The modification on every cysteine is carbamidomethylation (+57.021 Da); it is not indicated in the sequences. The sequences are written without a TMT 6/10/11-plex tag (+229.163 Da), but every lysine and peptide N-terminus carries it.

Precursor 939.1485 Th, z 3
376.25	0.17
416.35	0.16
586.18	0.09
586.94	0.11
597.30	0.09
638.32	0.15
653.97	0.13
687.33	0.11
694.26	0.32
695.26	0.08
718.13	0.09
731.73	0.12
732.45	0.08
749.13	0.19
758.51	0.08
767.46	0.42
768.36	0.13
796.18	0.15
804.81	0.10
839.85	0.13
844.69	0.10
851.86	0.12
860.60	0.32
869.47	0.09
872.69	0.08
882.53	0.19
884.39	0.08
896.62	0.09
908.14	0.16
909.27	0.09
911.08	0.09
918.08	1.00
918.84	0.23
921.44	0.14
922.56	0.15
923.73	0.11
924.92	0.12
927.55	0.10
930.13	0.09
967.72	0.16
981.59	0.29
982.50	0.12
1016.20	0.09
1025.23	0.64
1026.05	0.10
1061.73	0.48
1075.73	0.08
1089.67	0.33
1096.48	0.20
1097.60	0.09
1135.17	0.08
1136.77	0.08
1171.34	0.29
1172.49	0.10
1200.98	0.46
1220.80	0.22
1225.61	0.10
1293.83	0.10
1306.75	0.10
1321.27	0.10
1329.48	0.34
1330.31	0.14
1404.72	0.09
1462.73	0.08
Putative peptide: ADYDRETLLGVQEDVDEYVK (confidence 0.99)
Mods: only the fixed ones | Monoisotopic mass: 2814.4329 Da | Precursor error: -3.3 ppm | Explained intensity: 63% | Bond coverage: 13 of 19 | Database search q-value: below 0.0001 | From protein: Reticulocalbin-2 (Rcn2, Q62703) | Position in protein: 40-59 | Observed mass: 2814.424 Da
Annotation:
376.25 y1
638.32 y3
767.46 y4
882.53 y5
981.59 y6
1096.48 y7
1225.61 y8
1061.73 y16^2
1200.98 y18^2
416.35 b2
694.26 b4
597.30 b8^2
1306.75 b9
653.97 b9^2
1462.73 b11
796.18 b12^2
860.60 b13^2
918.08 b14^2
967.72 b15^2
1025.23 b16^2
1089.67 b17^2
1171.34 b18^2
1220.80 b19^2
1016.20 b16-H2O^2
695.26 b4 13C
768.36 y4 13C
982.50 y6 13C
1097.60 y7 13C

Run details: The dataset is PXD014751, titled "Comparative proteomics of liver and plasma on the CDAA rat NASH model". The sample was taken from Rattus norvegicus. Proteolysis was carried out with trypsin. MS2 spectra: CID, acquired on Orbitrap Fusion Lumos. The fragment scans are low resolution (about ±0.5 m/z).